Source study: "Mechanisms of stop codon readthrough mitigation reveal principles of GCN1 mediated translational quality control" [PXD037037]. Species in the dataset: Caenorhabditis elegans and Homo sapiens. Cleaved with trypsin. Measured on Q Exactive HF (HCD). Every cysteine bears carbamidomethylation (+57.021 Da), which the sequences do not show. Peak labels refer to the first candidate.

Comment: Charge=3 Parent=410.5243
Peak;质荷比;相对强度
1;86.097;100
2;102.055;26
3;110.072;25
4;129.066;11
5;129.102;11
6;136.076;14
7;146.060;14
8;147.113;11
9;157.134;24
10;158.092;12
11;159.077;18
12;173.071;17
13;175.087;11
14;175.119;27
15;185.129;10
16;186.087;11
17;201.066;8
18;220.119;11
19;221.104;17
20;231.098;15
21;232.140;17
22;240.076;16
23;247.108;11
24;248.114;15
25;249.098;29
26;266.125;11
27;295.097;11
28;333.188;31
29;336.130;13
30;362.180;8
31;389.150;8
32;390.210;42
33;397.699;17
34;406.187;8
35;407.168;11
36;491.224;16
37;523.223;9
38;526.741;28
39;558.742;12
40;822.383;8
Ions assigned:
  295.097 y2
  523.223 y8^2+
  558.742 y9^2+
  185.129 b2
  231.098 y2-CH4SO
  491.224 y8-CH4SO^2+
  526.741 y9-CH4SO^2+
  333.188 b6-H2O^2+
  157.134 a2
  86.097 imm(L/I)
  102.055 imm(E)
  110.072 imm(H)
Match: LANEVRDHM[+15.9949]E
Reliability: probable, 90%
Modified residues: oxidation on M9
Species: Caenorhabditis elegans
Precursor neutral mass: 1228.551 Da